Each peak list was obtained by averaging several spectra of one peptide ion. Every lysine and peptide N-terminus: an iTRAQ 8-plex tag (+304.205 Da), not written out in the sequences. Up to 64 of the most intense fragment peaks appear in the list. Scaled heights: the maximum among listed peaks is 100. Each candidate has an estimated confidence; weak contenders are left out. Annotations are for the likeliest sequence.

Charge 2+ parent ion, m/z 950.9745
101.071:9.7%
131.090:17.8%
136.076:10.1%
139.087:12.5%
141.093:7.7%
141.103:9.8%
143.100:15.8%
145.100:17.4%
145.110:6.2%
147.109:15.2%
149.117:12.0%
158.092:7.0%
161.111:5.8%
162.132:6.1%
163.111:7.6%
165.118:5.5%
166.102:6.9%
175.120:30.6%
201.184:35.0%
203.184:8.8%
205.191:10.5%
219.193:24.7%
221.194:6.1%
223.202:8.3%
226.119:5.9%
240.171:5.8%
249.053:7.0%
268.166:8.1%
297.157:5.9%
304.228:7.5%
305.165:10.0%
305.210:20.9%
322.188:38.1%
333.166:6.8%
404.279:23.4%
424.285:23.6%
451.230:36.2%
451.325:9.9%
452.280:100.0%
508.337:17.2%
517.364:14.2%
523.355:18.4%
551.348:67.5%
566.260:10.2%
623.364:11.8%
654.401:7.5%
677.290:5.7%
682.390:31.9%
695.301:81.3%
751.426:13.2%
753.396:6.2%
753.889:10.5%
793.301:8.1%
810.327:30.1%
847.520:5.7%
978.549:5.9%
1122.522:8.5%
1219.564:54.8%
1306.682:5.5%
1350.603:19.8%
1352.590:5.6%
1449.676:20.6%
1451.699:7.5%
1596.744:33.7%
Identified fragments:
158.092 → y1-NH3
175.120 → y1
226.119 → PGA internal
297.157 → PGAA internal
305.165 → y2-NH3
305.210 → intact tag
322.188 → y2
424.285 → a1
451.230 → y3
452.280 → b1
523.355 → a2
551.348 → b2
566.260 → y4
654.401 → a3
677.290 → y5-H2O
682.390 → b3
695.301 → y5
793.301 → y6-NH3
810.327 → y6
978.549 → b7
1122.522 → y10
1219.564 → y11
1350.603 → y12
1449.676 → y13
Match: FVMPGAALN[Deamidated]EDEFR [near certain, 99%]
Calculated mass: 1899.9344 Da | Share of listed intensity explained: 59% | Backbone bonds with an ion: 11 of 13 | Protein match: ATP-dependent 6-phosphofructokinase isozyme 2 (pfkB, P06999) | Location: 106-119 | Residues the ladder does not order: G5-A7

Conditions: This sample is of Escherichia coli origin. Acquired with HCD fragmentation.